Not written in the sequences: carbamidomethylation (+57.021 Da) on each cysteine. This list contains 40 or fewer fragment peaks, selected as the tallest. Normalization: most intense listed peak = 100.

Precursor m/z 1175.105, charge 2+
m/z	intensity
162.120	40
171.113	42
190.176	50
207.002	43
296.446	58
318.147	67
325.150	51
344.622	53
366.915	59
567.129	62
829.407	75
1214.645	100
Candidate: unidentified

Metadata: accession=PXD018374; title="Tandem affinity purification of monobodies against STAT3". Biological source: Homo sapiens. Instrument of acquisition: Q Exactive.